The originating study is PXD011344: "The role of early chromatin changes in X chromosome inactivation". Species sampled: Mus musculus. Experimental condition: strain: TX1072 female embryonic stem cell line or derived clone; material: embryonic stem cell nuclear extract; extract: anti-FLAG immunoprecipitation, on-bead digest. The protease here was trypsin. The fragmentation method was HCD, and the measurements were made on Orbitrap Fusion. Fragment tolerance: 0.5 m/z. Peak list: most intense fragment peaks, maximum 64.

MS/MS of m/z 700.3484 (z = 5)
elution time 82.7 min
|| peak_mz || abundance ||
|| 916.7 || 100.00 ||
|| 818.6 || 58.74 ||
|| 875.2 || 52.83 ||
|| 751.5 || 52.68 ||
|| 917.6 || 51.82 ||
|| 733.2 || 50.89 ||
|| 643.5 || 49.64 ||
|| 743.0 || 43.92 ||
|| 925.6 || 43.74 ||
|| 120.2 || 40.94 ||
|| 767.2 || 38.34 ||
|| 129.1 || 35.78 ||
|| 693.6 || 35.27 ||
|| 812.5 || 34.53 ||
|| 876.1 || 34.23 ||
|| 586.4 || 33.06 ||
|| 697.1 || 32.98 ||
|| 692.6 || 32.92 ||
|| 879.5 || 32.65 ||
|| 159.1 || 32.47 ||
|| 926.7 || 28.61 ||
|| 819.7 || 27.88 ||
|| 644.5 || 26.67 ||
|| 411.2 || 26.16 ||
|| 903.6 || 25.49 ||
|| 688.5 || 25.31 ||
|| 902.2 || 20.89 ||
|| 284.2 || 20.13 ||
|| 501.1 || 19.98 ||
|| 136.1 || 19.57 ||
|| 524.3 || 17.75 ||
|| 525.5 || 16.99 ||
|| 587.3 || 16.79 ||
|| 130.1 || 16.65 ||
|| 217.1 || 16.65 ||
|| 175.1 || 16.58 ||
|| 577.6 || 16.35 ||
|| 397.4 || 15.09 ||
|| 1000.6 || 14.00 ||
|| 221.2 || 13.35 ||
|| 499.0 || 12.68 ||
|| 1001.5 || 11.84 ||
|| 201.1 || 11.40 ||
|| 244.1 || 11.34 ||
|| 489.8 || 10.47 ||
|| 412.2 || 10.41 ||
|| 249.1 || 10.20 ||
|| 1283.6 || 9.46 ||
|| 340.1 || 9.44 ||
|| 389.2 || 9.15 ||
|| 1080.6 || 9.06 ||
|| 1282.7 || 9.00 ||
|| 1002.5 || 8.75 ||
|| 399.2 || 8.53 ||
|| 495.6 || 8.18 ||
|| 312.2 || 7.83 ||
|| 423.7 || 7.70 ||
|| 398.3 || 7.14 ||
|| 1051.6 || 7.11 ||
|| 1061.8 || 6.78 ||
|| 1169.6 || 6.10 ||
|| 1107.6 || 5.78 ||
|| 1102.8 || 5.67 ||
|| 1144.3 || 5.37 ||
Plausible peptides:
1. (-17.03)-QIWIDKTVISDHICLTFTDNGNGMTADKLHK (prob. 0.99)
PTMs: cyclisation to pyroglutamate on the N-terminus
Calculated monoisotopic mass: 3496.7119 Da
Precursor error: -1.8 ppm
Intensity explained: 49%
Source protein: MORC family CW-type zinc finger protein 3 (Morc3, F7BJB9)
Protein positions: 49-79
Residues whose order the peaks leave open: Q1-W3, D5-I9, S10-D11, H12-C14, T18-D19, G21-N22, G23-M24, T25-K28, H30-K31
Annotation: 120.2 is imm. F; 129.1 is y(1)-H2O; 159.1 is imm. W; 284.2 is y(2); 397.4 is y(3); 411.2 is b(3); 501.1 is y(9)^2; 524.3 is b(4); 586.4 is y(11)^2; 643.5 is y(12)^2; 697.1 is p-H2O^5; 751.5 is y(14)^2; 767.2 is b(6) or b(13)^2; 812.5 is y(7); 818.6 is b(14)^2; 875.2 is b(15)^2; 916.7 is b(16)-H2O^2; 925.6 is b(16)^2; 1000.6 is y(9); 1080.6 is b(9); 1282.7 is b(11)